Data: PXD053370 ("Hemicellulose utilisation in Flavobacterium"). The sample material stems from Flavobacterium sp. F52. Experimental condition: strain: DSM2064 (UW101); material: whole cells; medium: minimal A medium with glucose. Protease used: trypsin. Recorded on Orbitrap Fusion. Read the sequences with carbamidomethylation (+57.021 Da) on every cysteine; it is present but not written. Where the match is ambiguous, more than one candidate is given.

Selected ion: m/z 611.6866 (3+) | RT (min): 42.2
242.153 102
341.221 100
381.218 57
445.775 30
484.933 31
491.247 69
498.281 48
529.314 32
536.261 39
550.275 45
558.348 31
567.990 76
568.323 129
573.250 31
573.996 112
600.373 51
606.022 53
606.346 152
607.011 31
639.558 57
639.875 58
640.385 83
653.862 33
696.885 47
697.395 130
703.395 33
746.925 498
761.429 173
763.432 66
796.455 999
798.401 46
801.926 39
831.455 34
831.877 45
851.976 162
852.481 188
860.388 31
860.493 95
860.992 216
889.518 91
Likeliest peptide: LQVVDYLLKPITFQR
Probability: 0.90
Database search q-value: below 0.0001; Precursor neutral mass: 1832.038 Da; Order not fixed by the main ion series: P10-R15
Peaks accounted for: 761.429: y6, 381.218: y6^2+, 889.518: y7, 558.348: y9^2+, 639.875: y10^2+, 697.395: y11^2+, 746.925: y12^2+, 796.455: y13^2+, 860.493: y14^2+, 573.996: y14^3+, 242.153: b2, 341.221: b3, 831.455: b7, 851.976: y14-NH3^2+, 606.022: prec-NH3^3+, 491.247: VDYL internal, 852.481: y14-NH3^2+ iso1